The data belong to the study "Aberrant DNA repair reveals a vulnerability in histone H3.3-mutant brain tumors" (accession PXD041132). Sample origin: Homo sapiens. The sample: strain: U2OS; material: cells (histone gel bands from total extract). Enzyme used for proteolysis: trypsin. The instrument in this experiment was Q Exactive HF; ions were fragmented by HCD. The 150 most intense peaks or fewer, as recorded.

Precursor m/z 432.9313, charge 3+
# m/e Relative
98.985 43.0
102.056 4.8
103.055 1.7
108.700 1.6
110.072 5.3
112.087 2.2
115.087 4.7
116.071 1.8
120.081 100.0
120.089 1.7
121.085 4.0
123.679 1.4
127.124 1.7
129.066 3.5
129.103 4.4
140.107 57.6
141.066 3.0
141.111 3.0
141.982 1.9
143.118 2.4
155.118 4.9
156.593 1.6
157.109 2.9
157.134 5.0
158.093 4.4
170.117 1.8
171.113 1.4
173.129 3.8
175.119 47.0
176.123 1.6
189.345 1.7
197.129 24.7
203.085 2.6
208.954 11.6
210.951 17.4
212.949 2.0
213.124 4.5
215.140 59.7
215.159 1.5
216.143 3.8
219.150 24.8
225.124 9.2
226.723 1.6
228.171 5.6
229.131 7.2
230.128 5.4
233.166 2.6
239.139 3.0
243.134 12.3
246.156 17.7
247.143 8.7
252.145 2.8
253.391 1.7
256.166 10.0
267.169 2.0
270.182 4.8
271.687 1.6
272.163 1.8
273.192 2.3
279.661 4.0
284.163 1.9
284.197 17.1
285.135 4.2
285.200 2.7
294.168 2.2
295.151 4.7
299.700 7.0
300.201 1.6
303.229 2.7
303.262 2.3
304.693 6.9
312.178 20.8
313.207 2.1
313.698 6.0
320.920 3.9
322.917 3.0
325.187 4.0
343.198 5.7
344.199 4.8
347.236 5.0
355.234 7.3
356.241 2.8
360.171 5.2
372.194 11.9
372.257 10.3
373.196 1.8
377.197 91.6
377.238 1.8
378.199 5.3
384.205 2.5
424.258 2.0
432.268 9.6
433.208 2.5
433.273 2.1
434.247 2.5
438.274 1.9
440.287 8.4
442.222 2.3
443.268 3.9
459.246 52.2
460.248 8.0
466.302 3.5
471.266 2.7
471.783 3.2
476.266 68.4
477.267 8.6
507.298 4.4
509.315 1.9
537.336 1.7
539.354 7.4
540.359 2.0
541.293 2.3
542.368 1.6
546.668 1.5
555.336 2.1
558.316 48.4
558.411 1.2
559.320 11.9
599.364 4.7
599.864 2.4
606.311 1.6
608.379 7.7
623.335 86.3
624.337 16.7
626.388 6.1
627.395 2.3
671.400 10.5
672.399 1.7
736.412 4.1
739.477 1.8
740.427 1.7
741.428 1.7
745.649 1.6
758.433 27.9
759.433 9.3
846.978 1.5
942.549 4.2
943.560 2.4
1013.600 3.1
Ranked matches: {"VK[Propionyl]AK[Propionyl]SIVFHR": "80%", "none of these": "20%"}
Neutral mass: 1295.772 Da
Matched peaks: 175.12 y1, 312.18 y2, 156.59 y2(2+), 459.25 y3, 230.13 y3(2+), 558.32 y4, 279.66 y4(2+), 671.40 y5, 758.43 y6, 942.55 y7, 471.78 y7(2+), 1013.60 y8, 507.30 y8(2+), 599.36 y9(2+), 284.20 b2, 355.23 b3, 539.35 b4, 270.18 b4(2+), 626.39 b5, 313.70 b5(2+), 739.48 b6, 157.11 y1-H2O, 158.09 y1-NH3, 294.17 y2-H2O, 295.15 y2-NH3, 442.22 y3-NH3, 541.29 y4-NH3, 740.43 y6-H2O, 267.17 b2-NH3, 608.38 b5-H2O, 304.69 b5-H2O(2+), 325.19 AK[Propionyl]S-H2O internal, 343.20 AK[Propionyl]S internal, 384.21 VFH internal, 440.29 K[Propionyl]AK[Propionyl] internal, 110.07 Imm-H, 112.09 Imm-R-NH3, 120.08 Imm-F, 121.09 Imm-F+i, 176.12 y1+i, 285.20 b2+i, 356.24 b3+i, 460.25 y3+i, 540.36 b4+i, 559.32 y4+i, 599.86 y9(2+)+i, 627.40 b5+i, 672.40 y5+i, 759.43 y6+i, 943.56 y7+i